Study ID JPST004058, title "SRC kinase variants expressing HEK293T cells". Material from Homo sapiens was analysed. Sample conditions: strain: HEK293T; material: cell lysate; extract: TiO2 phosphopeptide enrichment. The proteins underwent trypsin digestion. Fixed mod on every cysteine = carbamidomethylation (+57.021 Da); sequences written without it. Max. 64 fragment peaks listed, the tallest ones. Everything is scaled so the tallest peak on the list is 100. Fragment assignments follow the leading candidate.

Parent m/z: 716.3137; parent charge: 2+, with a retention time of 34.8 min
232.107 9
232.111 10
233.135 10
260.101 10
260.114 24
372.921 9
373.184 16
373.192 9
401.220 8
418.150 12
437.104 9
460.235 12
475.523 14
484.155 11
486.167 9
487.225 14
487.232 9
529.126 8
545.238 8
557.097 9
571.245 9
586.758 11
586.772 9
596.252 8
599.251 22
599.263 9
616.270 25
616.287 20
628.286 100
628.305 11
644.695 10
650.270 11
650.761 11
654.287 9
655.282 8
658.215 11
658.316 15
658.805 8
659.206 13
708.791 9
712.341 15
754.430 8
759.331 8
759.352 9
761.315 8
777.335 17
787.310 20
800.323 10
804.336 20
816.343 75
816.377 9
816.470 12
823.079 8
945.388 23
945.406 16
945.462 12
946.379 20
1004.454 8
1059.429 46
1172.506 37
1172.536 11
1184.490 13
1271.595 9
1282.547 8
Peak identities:
mz,ion
418.15,y2+
628.29,y4+
759.33,y5+
816.34,y6+
945.39,y7+
1059.43,y8+
1172.51,y9+
586.76,y9++
1271.60,y10+
373.19,b3+
487.23,b4+
616.27,b5+
804.34,b7+
599.25,b5-NH3+
655.28,b6-H2O+
787.31,b7-NH3+
232.11,a2+
Peptide: CVLNEGMPIY(+79.97)R, 0.99
Mass error: +2.9 ppm; Matched intensity: 46%; Cleavages seen: 8 of 10; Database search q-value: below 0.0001; Protein match: DnaJ homolog subfamily A member 1 (DNAJA1, P31689); Residues: 302-312; Precursor neutral mass: 1430.613 Da